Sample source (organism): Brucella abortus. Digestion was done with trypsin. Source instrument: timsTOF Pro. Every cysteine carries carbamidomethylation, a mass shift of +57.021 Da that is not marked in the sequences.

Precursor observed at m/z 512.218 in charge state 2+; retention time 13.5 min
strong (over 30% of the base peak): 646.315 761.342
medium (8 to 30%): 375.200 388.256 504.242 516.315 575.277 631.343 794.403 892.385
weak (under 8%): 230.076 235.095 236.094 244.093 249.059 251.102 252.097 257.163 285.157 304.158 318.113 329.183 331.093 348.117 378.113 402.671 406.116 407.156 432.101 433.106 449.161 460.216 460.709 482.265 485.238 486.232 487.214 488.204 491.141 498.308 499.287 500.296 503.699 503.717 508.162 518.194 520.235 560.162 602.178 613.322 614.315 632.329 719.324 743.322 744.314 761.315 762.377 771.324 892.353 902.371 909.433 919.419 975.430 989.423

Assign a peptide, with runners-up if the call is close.
1. MMDAAEAER: 99%

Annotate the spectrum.
235.095 = a2, 304.158 = y2, 318.113 = int. MDA, 375.200 = y3, 378.113 = b3, 449.161 = b4, 486.232 = y4-18, 487.214 = y4-17, 503.699 = precursor-17^2+, 504.242 = y4, 575.277 = y5, 646.315 = y6, 743.322 = y7-18, 744.314 = y7-17, 761.342 = y7, 892.385 = y8

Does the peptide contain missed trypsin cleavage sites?
None were missed.